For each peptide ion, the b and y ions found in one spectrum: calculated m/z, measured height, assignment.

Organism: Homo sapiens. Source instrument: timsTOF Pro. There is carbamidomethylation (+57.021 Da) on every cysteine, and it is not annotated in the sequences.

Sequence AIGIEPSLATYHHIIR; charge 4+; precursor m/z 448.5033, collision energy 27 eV
401.287	39.1 = y3
419.738	85.2 = y6++
470.262	71.3 = y7++
484.277	51.3 = b5
538.346	37.4 = y4
562.322	100.0 = y9++
675.405	47.8 = y5
838.468	49.6 = y6
939.516	57.4 = y7
1010.553	79.2 = y8
1123.637	52.2 = y9

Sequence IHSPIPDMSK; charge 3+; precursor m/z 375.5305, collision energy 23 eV
234.145	87.9 = y2
289.136	83.3 = y5++
338.182	57.4 = b3
365.185	84.3 = y3
435.235	54.6 = b4
548.319	99.1 = b5
577.265	100.0 = y5

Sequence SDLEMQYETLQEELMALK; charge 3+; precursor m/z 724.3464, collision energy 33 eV
316.150	10.6 = b3
445.193	55.3 = b4
481.255	100.0 = y8++
575.359	76.4 = y5
576.233	64.2 = b5
704.292	30.9 = b6
704.401	32.5 = y6
833.444	50.4 = y7
961.502	39.0 = y8

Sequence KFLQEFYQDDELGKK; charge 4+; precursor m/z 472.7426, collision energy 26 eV
332.229	86.9 = y3
389.255	100.0 = b3
445.313	57.0 = y4
517.313	39.3 = b4
548.269	66.4 = y9++
646.356	57.0 = b5
689.383	64.5 = y6
804.410	52.3 = y7
932.468	24.3 = y8

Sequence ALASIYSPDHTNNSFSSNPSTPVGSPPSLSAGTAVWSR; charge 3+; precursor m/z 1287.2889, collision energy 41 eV
343.198	71.3 = b4
448.230	53.3 = y3
619.345	66.7 = b6
664.852	100.0 = y13++
736.344	50.7 = b14++
736.878	76.7 = y15++
776.405	60.6 = y7
834.939	64.0 = y17++
885.463	64.6 = y18++
934.474	25.3 = y9
953.932	52.7 = b18++
977.505	80.7 = y20++
1034.526	43.3 = y21++
1055.516	14.0 = b10
1078.043	36.7 = y22++
1096.498	38.0 = b21++
1121.559	41.3 = y23++
1134.590	19.3 = y11
1194.559	49.3 = b23++
1231.643	32.0 = y12
1238.609	28.7 = y25++
1266.585	42.0 = b25++
1270.606	60.6 = b12
1328.696	14.7 = y13
1668.870	22.7 = y17

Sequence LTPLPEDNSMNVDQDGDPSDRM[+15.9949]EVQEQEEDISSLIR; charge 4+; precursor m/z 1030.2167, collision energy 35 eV
312.192	71.5 = b3
425.276	64.6 = b4
488.319	33.6 = y4
575.351	89.6 = y5
595.307	90.5 = y10++
659.828	100.0 = y11++
688.435	81.1 = y6
723.857	47.4 = y12++
803.462	63.8 = y7
880.441	28.4 = b8
932.505	21.6 = y8
1061.547	42.2 = y9
1139.037	67.2 = y19++
1196.550	50.0 = y20++

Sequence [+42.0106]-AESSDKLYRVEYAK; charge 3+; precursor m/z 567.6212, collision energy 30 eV
243.098	50.0 = b2
381.213	87.1 = y3
387.187	62.1 = b7++
521.290	48.1 = y8++
585.338	90.7 = y9++
596.304	54.6 = b10++
642.851	78.7 = y10++
660.825	82.4 = b11++
686.367	69.4 = y11++
729.883	46.3 = y12++
742.357	88.9 = b12++
765.425	41.7 = y6
773.368	63.9 = b7
777.875	100.0 = b13++
794.404	66.7 = y13++
928.489	54.6 = y7
1041.573	21.3 = y8

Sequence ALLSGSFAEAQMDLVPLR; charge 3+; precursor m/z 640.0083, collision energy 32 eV
288.203	43.8 = y2
298.213	41.3 = b3
299.208	39.8 = y5++
356.721	65.7 = y6++
385.245	55.2 = b4
385.256	100.0 = y3
442.266	48.3 = b5
484.324	52.2 = y4
521.789	42.3 = y9++
529.298	27.4 = b6
597.408	44.8 = y5
676.366	35.3 = b7
695.363	22.9 = y12++
712.435	92.5 = y6
747.404	39.8 = b8
843.476	11.4 = y7
867.448	24.4 = y16++
876.446	35.8 = b9
947.483	26.4 = b10
971.534	23.9 = y8
1042.571	25.9 = y9
1075.542	28.4 = b11
1171.614	15.9 = y10
1242.651	13.9 = y11
1321.609	23.4 = b13